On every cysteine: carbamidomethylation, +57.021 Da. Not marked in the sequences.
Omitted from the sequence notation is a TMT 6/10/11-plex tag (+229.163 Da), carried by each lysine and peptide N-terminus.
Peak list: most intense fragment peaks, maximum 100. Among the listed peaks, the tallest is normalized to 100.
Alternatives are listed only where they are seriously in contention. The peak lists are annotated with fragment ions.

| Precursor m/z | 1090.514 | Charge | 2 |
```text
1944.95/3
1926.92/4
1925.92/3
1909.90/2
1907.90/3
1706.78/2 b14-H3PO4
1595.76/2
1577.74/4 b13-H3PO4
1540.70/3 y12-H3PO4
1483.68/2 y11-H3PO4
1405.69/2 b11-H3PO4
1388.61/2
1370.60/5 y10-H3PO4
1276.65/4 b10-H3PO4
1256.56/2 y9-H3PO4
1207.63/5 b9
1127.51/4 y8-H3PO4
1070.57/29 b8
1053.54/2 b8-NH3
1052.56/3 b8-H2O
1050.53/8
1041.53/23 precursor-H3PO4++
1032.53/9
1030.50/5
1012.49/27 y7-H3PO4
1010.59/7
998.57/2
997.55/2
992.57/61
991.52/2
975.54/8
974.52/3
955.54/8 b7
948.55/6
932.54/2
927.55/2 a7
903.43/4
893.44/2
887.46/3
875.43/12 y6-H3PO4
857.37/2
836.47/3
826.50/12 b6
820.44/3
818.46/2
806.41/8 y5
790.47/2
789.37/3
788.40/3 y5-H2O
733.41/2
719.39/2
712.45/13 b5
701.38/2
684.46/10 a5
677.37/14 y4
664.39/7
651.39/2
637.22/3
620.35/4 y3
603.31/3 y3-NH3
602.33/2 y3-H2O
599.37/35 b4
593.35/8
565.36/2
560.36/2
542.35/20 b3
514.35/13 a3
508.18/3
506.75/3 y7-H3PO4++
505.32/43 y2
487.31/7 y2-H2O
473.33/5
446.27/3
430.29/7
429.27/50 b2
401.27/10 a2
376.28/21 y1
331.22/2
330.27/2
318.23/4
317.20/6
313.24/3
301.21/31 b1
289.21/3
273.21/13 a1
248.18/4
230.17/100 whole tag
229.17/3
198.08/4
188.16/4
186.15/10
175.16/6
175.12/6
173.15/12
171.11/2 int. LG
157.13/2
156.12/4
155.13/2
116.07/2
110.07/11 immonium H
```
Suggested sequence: AQLGINEDHS(ph)EGDEK
Est. probability: 99%
Chemical formula: C82[13C]8H145N22[15N]2O36P; Calculated mass: 2179.0200 Da; Matched intensity: 66%; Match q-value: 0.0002; Protein match: Cytospin-A (SPECC1L, Q69YQ0); Location: 211-225; Species: Homo sapiens; Residues whose order the peaks leave open: none

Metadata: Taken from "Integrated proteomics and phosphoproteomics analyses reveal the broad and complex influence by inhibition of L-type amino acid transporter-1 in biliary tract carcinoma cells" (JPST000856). Sampled organism(s): Homo sapiens. Experimental condition: strain: HuCCT1; material: biliary tract cancer cells; extract: IMAC phosphopeptide enrichment. The digestion used trypsin. The spectra were recorded on Q Exactive.